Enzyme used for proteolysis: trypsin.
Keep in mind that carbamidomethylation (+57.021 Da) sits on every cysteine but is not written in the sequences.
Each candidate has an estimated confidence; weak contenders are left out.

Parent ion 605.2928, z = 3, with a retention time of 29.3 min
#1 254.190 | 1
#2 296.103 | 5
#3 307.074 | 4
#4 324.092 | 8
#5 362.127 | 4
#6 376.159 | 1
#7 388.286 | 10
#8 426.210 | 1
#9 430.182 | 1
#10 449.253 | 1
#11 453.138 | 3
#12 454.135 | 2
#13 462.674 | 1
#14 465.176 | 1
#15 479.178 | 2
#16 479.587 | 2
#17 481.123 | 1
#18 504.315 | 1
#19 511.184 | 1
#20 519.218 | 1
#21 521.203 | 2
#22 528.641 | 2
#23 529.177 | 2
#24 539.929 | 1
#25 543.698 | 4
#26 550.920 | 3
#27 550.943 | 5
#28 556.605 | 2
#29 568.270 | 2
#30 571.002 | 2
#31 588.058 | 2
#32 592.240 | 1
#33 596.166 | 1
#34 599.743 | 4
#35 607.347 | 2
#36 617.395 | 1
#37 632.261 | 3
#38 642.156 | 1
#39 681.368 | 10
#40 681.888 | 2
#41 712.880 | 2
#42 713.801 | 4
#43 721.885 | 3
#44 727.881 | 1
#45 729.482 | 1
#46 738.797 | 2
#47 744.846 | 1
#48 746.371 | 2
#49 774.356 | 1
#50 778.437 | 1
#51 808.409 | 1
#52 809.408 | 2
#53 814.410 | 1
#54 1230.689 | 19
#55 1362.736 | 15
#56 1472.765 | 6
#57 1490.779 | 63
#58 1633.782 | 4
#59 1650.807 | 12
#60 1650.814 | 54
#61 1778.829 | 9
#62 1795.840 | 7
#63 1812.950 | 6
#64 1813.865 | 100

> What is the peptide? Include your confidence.
YCEMSREELLDLKK, almost certain, 99%

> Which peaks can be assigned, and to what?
{"296.103": "a2", "388.286": "y3", "453.138": "b3", "550.943": "y13(3+)", "599.743": "b9(2+)", "607.347": "y10-NH3(2+)", "681.368": "y11(2+)", "713.801": "b11(2+)", "729.482": "y6", "1230.689": "y10", "1472.765": "y12-H2O", "1490.779": "y12", "1633.782": "y13-NH3", "1650.814": "y13", "1813.865": "p"}